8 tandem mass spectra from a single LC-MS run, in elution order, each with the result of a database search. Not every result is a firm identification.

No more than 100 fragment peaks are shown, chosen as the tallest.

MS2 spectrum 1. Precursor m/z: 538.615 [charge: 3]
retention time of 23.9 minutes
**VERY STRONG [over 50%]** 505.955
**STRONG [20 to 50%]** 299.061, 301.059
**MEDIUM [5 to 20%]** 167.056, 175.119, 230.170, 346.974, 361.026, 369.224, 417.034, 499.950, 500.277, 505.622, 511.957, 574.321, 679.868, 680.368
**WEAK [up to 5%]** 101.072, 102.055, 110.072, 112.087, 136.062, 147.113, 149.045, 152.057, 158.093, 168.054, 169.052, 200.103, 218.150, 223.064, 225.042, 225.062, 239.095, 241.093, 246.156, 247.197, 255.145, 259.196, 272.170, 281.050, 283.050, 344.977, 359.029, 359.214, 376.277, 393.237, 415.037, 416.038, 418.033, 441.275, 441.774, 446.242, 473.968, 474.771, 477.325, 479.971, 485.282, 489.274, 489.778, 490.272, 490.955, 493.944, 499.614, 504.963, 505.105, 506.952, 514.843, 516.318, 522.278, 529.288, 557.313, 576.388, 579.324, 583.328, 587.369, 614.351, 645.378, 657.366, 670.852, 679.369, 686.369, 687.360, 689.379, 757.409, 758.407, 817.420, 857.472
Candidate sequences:
1. [TMT6plex]-ESTSSK[TMT6plex]S[Phospho]PPR: 0.85
2. [TMT6plex]-ESTSS[Phospho]K[TMT6plex]SPPR: 0.10
Elemental formula: C59[13C]8H115N16[15N]2O25P | Share of listed intensity explained: 37% | Bonds covered: 5 of 9
Peak annotations, taking the likeliest candidate: 102.055 is imm(E), 112.087 is imm(R-17), 158.093 is y1-17, 175.119 is y1, 230.170 is tag ion, 255.145 is y2-17, 272.170 is y2, 359.214 is b1, 369.224 is y3, 441.774 is y6-98(2+), 446.242 is b2, 485.282 is y7-98(2+), 505.955 is precursor-98(3+), 529.288 is b3-18, 574.321 is b7-98(2+), 579.324 is y9-98(2+)

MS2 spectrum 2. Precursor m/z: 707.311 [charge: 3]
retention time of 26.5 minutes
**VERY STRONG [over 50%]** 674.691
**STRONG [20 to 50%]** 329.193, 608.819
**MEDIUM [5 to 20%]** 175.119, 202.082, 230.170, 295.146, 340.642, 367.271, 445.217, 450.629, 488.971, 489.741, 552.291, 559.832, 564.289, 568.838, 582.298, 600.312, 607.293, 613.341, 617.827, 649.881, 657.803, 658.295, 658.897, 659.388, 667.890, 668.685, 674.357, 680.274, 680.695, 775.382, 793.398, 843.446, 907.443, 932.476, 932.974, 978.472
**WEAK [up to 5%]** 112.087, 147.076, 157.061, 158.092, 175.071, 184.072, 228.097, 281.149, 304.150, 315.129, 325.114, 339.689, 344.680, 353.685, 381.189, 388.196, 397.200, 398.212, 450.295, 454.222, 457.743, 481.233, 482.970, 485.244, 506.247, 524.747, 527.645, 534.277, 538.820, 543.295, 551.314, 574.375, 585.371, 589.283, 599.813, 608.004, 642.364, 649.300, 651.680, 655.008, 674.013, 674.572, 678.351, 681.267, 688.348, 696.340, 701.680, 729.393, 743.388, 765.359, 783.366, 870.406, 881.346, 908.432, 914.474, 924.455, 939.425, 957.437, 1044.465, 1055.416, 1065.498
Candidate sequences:
1. [TMT6plex]-M[Oxidation]ETVSNASSSSNPSS[Phospho]PGR: 0.98
Elemental formula: C77[13C]4H136N24[15N]O37PS | Share of listed intensity explained: 27% | Bonds covered: 10 of 17
Peak annotations: 112.087 is imm(R-17), 158.092 is y1-17, 175.119 is y1, 230.170 is tag ion, 329.193 is y3, 340.642 is y6(2+), 398.212 is y4-98, 485.244 is y5-98, 506.247 is b2, 543.295 is b3-64, 582.298 is y6-98, 589.283 is b3-18, 607.293 is b3, 642.364 is b4-64, 680.274 is y6, 688.348 is b4-18, 696.340 is y7-98, 729.393 is b5-64, 775.382 is b5-18, 783.366 is y8-98, 793.398 is b5, 870.406 is y9-98, 881.346 is y8, 907.443 is b6, 914.474 is b7-64, 957.437 is y10-98, 978.472 is b7, 1044.465 is y11-98, 1055.416 is y10, 1065.498 is b8

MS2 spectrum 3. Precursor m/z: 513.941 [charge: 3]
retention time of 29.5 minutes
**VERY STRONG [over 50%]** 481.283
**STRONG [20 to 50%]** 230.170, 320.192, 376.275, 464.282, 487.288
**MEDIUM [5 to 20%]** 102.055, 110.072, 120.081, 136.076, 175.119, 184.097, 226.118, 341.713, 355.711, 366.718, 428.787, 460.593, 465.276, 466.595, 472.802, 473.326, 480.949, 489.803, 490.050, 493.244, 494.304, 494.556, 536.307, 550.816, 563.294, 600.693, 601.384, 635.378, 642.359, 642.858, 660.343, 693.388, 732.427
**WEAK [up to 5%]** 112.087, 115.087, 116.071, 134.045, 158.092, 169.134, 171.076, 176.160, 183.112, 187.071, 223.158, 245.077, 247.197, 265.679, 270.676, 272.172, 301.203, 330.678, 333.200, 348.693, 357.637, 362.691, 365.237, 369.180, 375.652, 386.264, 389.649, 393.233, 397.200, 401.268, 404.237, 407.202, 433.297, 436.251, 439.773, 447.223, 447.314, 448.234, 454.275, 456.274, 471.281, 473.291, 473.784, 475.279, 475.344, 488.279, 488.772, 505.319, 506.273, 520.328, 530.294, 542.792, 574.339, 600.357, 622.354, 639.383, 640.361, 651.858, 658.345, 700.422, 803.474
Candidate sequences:
1. [TMT6plex]-RSPS[Phospho]APVC[Carbamidomethyl]K[TMT6plex]: 0.85
2. [TMT6plex]-RS[Phospho]PSAPVC[Carbamidomethyl]K[TMT6plex]: 0.15
Elemental formula: C57[13C]8H113N16[15N]2O20PS | Share of listed intensity explained: 37% | Bonds covered: 5 of 8 | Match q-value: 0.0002
Peak annotations, taking the likeliest candidate: 112.087 is imm(R-17), 230.170 is tag ion, 320.192 is b4-98(2+), 355.711 is b5-98(2+), 366.718 is y4(2+), 369.180 is b4(2+), 376.275 is y1, 404.237 is b6-98(2+), 456.274 is b2-17, 481.283 is precursor-98(3+), 536.307 is y2, 635.378 is y3, 639.383 is b4-98, 732.427 is y4, 803.474 is y5

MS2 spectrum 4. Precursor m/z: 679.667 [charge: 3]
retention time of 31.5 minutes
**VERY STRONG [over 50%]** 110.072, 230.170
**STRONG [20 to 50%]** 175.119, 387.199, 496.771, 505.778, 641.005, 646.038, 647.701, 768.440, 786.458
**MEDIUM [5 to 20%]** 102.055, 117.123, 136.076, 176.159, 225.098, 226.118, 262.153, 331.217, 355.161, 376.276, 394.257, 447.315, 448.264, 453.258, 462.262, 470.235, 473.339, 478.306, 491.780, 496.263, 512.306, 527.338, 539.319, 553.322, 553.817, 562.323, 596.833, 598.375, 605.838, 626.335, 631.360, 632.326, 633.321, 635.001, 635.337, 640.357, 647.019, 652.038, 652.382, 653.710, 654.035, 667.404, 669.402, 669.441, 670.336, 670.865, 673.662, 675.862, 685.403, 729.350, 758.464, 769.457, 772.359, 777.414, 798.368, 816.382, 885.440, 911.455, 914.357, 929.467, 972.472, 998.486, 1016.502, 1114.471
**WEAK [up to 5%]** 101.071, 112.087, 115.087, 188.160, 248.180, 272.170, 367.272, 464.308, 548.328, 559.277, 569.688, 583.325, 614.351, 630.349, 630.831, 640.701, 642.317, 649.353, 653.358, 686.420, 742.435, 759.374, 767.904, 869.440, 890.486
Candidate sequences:
1. [TMT6plex]-TPVASTHSISSATT[Phospho]PDR: 0.95
Elemental formula: C79[13C]4H139N23[15N]O33P | Share of listed intensity explained: 53% | Bonds covered: 12 of 16
Peak annotations: 110.072 is imm(H), 112.087 is imm(R-17), 175.119 is y1, 225.098 is internal HS, 230.170 is tag ion, 331.217 is b1, 387.199 is y3, 453.258 is b7-18(2+), 462.262 is b7(2+), 470.235 is y4-98, 496.771 is b8-18(2+), 505.778 is b8(2+), 527.338 is b3, 553.322 is b9-18(2+), 562.323 is b9(2+), 596.833 is b10-18(2+), 598.375 is b4, 605.838 is b10(2+), 640.357 is b11-18(2+), 642.317 is y6-98, 647.019 is precursor-98(3+), 649.353 is b11(2+), 667.404 is b5-18, 673.662 is precursor-18(3+), 675.862 is b12-18(2+), 685.403 is b5, 729.350 is y7-98, 758.464 is a6, 768.440 is b6-18, 786.458 is b6, 816.382 is y8-98, 914.357 is y8, 929.467 is y9-98, 1016.502 is y10-98, 1114.471 is y10

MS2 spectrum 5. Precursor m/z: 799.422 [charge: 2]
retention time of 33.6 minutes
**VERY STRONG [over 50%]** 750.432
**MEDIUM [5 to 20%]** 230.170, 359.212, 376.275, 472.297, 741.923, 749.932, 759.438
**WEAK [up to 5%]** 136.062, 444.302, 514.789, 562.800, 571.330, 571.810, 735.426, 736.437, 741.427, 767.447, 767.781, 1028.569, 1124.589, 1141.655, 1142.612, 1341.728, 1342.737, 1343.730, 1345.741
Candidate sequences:
1. [TMT6plex]-ELPS[Phospho]AGSRDK[TMT6plex]: 0.45
2. [TMT6plex]-ELPSAGS[Phospho]RDK[TMT6plex]: 0.40
Peak annotations, taking the likeliest candidate: 230.170 is tag ion, 359.212 is b1, 376.275 is y1, 444.302 is a2, 472.297 is b2, 514.789 is y8-98(2+), 562.800 is b9-98(2+), 571.330 is y9-98(2+), 750.432 is precursor-98(2+), 1028.569 is y8-98, 1124.589 is b9-98, 1141.655 is y9-98

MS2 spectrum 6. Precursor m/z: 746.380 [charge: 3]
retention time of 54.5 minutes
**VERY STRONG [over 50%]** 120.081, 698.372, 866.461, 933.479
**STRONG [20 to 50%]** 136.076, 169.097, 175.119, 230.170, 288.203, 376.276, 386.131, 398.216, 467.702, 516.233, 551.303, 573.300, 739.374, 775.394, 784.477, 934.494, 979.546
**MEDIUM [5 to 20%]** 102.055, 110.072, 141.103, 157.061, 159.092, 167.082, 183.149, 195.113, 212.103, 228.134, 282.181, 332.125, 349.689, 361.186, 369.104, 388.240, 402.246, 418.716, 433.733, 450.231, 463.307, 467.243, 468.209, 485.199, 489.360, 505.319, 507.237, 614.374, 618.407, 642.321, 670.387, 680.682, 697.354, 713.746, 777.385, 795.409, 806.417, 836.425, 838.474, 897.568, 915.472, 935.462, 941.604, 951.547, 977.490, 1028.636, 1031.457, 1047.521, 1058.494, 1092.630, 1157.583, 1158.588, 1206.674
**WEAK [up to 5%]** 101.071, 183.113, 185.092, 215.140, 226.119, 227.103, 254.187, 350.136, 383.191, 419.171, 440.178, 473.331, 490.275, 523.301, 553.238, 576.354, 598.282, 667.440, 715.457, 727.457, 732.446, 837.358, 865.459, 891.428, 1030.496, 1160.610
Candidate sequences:
1. [TMT6plex]-GTYFPAILNPPPS[Phospho]PATER: 0.98
Elemental formula: C97[13C]4H155N23[15N]O31P | Share of listed intensity explained: 55% | Bonds covered: 11 of 17 | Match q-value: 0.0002
Peak annotations: 102.055 is imm(E), 120.081 is imm(F), 136.076 is imm(Y), 141.103 is internal PA-28, 169.097 is internal PA, 175.119 is y1, 195.113 is internal PP, 212.103 is internal NP, 228.134 is internal LN, 230.170 is tag ion, 282.181 is internal PAI, 388.240 is b2, 418.716 is y8-98(2+), 467.243 is y9-98(2+), 467.702 is y8(2+), 516.233 is y9(2+), 551.303 is b3, 573.300 is y5, 642.321 is y6-98, 698.372 is b4, 739.374 is y7-98, 836.425 is y8-98, 837.358 is y7, 866.461 is b6, 933.479 is y9-98, 951.547 is a7, 979.546 is b7, 1031.457 is y9, 1047.521 is y10-98, 1092.630 is b8, 1160.610 is y11-98, 1206.674 is b9

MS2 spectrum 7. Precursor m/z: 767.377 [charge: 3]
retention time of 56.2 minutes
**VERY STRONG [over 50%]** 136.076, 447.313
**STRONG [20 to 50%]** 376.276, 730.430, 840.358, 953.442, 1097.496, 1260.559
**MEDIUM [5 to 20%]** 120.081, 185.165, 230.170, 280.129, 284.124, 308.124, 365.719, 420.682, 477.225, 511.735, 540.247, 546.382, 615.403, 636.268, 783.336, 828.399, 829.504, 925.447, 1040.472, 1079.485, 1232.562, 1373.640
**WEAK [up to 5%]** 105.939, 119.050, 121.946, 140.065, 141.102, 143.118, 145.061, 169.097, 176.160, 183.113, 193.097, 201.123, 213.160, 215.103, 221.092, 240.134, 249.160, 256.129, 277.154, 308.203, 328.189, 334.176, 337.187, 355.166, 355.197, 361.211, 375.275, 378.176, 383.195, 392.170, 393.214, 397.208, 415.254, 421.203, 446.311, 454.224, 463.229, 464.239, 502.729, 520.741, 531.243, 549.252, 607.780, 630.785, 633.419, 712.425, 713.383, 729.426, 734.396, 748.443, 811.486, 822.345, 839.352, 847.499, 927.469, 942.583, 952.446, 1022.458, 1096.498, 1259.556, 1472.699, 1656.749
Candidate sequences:
1. [TMT6plex]-MC[Carbamidomethyl]DFGISGYLVDS[Phospho]VAK[TMT6plex]: 0.99
Elemental formula: C93[13C]8H161N20[15N]2O32PS2 | Share of listed intensity explained: 81% | Bonds covered: 14 of 15 | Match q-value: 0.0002
Peak annotations: 120.081 is imm(F), 136.076 is imm(Y), 145.061 is internal SG, 183.113 is internal IS-18, 185.165 is internal LV-28, 193.097 is internal GY-28, 201.123 is internal IS, 213.160 is internal LV, 215.103 is internal VD, 221.092 is internal GY, 230.170 is tag ion, 249.160 is internal YL-28, 277.154 is internal YL, 308.124 is internal SGY, 308.203 is y4-98(2+), 328.189 is internal LVD, 334.176 is internal GYL, 361.211 is b1, 365.719 is y5-98(2+), 376.276 is y1, 415.254 is y6-98(2+), 447.313 is y2, 464.239 is y6(2+), 546.382 is y3, 615.403 is y4-98, 636.268 is b3, 713.383 is y4, 730.430 is y5-98, 783.336 is b4, 822.345 is b5-18, 828.399 is y5, 829.504 is y6-98, 840.358 is b5, 925.447 is a6, 927.469 is y6, 942.583 is y7-98, 953.442 is b6, 1022.458 is b7-18, 1040.472 is b7, 1079.485 is b8-18, 1097.496 is b8, 1232.562 is a9, 1260.559 is b9, 1373.640 is b10, 1472.699 is b11, 1656.749 is b13-98

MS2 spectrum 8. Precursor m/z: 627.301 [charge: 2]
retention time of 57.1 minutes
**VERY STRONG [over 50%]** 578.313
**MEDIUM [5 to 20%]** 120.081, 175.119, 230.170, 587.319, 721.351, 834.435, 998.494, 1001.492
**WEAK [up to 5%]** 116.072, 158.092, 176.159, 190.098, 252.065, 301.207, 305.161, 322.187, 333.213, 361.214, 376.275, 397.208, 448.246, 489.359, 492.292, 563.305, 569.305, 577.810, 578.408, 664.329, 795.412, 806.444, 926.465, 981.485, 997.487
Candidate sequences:
1. [TMT6plex]-MSFS[Phospho]GIFR: 0.95
Elemental formula: C51[13C]4H86N12[15N]O16PS | Share of listed intensity explained: 73% | Bonds covered: 5 of 7 | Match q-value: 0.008
Peak annotations: 120.081 is imm(F), 158.092 is y1-17, 175.119 is y1, 230.170 is tag ion, 305.161 is y2-17, 322.187 is y2, 333.213 is a1, 361.214 is b1, 448.246 is b2, 492.292 is y4, 578.313 is precursor-98(2+), 664.329 is b4-98, 721.351 is b5-98, 795.412 is y7-98, 834.435 is b6-98

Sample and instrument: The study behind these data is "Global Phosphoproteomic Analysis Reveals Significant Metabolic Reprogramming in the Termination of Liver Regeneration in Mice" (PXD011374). The sample was taken from Mus musculus. Conditions of this sample: material: liver; extract: phosphopeptides (IMAC enrichment). The sample was digested using trypsin. Instrument: Q Exactive Plus, HCD.